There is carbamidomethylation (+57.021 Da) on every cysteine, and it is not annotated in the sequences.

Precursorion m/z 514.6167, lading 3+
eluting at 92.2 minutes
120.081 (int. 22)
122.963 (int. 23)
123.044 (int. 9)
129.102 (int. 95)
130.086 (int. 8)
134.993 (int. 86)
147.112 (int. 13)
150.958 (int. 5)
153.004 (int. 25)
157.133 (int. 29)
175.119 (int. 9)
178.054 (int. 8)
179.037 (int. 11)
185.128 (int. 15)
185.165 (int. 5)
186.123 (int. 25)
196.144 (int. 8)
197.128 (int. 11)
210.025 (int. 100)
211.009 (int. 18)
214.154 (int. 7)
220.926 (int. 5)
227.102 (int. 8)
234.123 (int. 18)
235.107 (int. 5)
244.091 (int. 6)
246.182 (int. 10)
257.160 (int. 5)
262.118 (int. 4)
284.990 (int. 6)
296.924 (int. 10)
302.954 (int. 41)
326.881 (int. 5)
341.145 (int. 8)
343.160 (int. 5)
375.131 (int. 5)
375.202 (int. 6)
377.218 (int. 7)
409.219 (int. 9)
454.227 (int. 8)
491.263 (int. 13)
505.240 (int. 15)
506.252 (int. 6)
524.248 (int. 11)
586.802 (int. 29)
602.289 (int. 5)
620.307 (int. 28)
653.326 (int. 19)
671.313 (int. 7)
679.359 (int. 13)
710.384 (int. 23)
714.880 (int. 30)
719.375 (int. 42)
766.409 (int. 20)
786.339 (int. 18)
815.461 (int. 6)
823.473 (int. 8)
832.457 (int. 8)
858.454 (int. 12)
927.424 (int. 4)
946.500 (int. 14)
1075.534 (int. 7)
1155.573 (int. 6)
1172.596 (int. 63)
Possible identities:
#1 IAGKPENIVENMVK - confident, 99%
PTMs: none
Theoretical neutral mass: 1540.8283 Da
Error: -0.0 ppm
Share of listed intensity explained: 45%
Backbone bonds with an ion: 12 of 13
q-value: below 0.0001
Order taken from the database: G3-K4
Fragment matches:
y1-H2O: 129.102
y1-NH3: 130.086
y1: 147.112
a2: 157.133
b2: 185.128
a3: 214.154
y2: 246.182
AGK internal: 257.160
PEN internal: 341.145
VEN internal: 343.160
ENM internal: 375.131
y3: 377.218
PENI internal: 454.227
y4: 491.263
y10++: 586.802
y5-H2O: 602.289
y5: 620.307
y12++: 679.359
b7: 710.384
y13++: 714.880
y6: 719.375
b8: 823.473
y7: 832.457
y8: 946.500
y9: 1075.534
y10-NH3: 1155.573
y10: 1172.596

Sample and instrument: The sample originates from Pseudomonas aeruginosa PAO1. Sample details: strain: PAO1; material: cell lysate; medium: iron-starvation medium. Cleavage enzyme: trypsin. Instrument for these spectra: Q Exactive.